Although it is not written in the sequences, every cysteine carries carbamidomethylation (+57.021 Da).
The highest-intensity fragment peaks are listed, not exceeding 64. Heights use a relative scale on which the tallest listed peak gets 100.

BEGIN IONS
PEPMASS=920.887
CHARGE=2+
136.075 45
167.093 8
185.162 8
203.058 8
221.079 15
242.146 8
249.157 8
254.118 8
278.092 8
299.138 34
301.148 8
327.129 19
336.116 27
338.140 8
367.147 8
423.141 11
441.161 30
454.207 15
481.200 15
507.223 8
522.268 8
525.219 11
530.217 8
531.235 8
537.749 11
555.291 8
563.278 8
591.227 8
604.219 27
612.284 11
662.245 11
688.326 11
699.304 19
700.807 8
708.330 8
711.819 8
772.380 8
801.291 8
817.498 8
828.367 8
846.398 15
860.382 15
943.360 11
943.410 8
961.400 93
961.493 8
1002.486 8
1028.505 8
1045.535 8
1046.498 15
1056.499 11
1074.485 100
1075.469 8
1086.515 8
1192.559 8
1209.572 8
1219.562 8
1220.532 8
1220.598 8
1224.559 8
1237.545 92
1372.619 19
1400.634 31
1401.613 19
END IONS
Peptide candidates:
* TAGHSASSFDIYYYGDS, probability 99%
Modified residues: none
Formula: C82H109N19O30
Calculated monoisotopic mass: 1839.7588 Da
Matched intensity: 57%
Cleavages seen: 8 of 16
Observed mass: 1839.759 Da
Order taken from the database: T1-S5, A6-S7, F9-D10, Y14-G15, D16-S17
What each peak is: 136.075 imm. Y, 221.079 y_2, 336.116 internal-YGD, 441.161 y_4, 454.207 b_5, 481.200 b_10²⁺, 507.223 b_6-H2O, 537.749 b_11²⁺, 604.219 y_5, 612.284 b_7, 699.304 b_8, 700.807 b_13²⁺, 828.367 b_9-H2O, 961.400 b_10, 1074.485 b_11, 1219.562 b_12-H2O, 1237.545 b_12, 1372.619 a_13, 1400.634 b_13

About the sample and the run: Organism: Sus scrofa domesticus. Sample details: material: spermatozoa. The protein sample was treated with trypsin for digestion. The measurements were made on TripleTOF 5600.